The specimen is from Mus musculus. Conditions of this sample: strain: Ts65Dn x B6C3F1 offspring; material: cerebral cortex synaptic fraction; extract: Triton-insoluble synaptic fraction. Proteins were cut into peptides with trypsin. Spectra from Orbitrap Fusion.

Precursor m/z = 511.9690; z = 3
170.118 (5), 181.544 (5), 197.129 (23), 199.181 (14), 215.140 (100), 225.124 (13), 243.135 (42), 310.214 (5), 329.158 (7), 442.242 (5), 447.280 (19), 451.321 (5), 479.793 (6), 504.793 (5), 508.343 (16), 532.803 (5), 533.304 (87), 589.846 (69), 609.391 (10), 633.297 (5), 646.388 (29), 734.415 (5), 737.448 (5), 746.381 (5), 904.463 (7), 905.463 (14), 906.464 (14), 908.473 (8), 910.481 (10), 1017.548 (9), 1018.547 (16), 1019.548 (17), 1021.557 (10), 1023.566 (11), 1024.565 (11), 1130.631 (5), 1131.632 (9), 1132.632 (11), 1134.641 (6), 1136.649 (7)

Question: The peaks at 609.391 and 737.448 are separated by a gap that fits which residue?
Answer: The difference is 128.057, which corresponds to glutamine (Q), residue mass 128.059.

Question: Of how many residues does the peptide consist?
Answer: Its length is 11 residues.

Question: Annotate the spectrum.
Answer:
a2	215.14
b2-H2O	225.12
b2	243.14
int. GDR	329.16
int. IGDR	442.24
y5^2	447.28
y1	451.32
y6^2	504.79
y2	508.34
y7^2	533.30
y8^2	589.85
y3	609.39
y9^2	646.39
y4	737.45

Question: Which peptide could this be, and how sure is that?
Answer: ELIIGDRQTGK(+304.21) (0.99)